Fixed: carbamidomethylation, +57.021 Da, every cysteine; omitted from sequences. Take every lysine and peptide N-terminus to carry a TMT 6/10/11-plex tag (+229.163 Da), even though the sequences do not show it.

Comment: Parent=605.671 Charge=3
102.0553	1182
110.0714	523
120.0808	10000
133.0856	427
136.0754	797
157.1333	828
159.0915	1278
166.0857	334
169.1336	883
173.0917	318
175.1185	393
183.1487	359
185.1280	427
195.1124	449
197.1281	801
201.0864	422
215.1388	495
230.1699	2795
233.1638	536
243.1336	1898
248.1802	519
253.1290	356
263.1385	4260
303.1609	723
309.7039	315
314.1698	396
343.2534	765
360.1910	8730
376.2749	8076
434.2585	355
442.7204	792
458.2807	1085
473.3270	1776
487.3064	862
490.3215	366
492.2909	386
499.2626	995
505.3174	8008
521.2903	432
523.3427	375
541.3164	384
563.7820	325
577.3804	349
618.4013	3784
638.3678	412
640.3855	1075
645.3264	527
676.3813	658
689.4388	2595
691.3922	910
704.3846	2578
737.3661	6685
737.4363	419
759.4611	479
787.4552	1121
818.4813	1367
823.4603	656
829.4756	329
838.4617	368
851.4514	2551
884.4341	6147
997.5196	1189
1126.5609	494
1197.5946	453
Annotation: imm F (120.08), y1 (376.27), y2 (505.32), b5 (737.37), b6 (884.43), y3 (618.40), cleaved tag (230.17), y4 (689.44), int LE (243.13), y5 (818.48), b7 (997.52), imm E (102.06), y2-18 (487.31), int AL-28 (157.13), int LE-28 (215.14), b8 (1126.56), b9 (1197.59), b3 (521.29), int AL (185.13), int EA (201.09), int LEA (314.17), b2 (434.26), int EA-28 (173.09), y3^2 (309.70)
Proposed sequence: GFSTDFLEALEK (confidence 99%)
Calculated mass: 1813.9868 Da | Bond coverage: 9 of 11 | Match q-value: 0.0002 | Neutral mass: 1813.991 Da

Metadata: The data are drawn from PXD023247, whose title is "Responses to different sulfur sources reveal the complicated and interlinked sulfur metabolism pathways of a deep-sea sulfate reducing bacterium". The specimen is from Oceanidesulfovibrio marinus. The sample: run type: fraction series; strain: CS1; material: cells. Proteolysis: trypsin. MS instrument: Q Exactive Plus | fragmentation: HCD.